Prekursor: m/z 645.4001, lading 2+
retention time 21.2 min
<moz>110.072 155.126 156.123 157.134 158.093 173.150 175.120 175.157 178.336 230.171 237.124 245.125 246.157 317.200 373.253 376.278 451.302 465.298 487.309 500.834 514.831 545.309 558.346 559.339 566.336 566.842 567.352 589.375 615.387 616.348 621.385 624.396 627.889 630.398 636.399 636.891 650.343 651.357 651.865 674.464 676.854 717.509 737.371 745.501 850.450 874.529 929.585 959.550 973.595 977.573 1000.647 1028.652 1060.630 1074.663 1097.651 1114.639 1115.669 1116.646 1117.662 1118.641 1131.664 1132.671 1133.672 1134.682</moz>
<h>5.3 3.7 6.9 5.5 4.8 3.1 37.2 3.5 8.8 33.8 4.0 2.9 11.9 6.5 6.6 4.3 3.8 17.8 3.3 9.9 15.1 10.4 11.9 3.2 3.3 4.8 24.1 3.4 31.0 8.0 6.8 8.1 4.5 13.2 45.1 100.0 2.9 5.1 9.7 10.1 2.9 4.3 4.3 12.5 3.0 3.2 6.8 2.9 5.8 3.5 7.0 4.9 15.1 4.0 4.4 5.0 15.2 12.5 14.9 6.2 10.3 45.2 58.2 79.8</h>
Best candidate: (+229.16)-SK(+229.16)APSVSR
Match probability: 0.99
Mods: a TMT 6/10/11-plex tag on the N-terminus and a TMT 6/10/11-plex tag on K2 | Theoretical neutral mass: 1288.7869 Da | Bond coverage: 6 of 7 | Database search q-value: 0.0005 | Protein match: Phosphatidylinositol 3,4,5-trisphosphate 5-phosphatase 2 (INPPL1, O15357) | Taxon: Homo sapiens | Order taken from the database: P4-S5
Assigned peaks: {"y1-NH3": 158.093, "y1": 175.120, "intact tag": 230.171, "y2-NH3": 245.125, "b1": 317.200, "b5++": 465.298, "y7++": 487.309, "b6++": 514.831, "y5": 545.309, "b7++": 558.346, "y6": 616.348, "prec-H2O++": 636.399, "prec-NH3++": 636.891, "b2": 674.464, "a3": 717.509, "b3": 745.501, "b5": 929.585, "y7": 973.595, "b6": 1028.652, "b7": 1115.669}

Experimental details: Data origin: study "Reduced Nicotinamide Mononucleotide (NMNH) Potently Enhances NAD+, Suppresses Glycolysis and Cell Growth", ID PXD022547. The sample was prepared from Homo sapiens. Sample conditions: material: cultured cells. Protein cleavage by trypsin. Instrument = Orbitrap Fusion Lumos; fragmentation = HCD.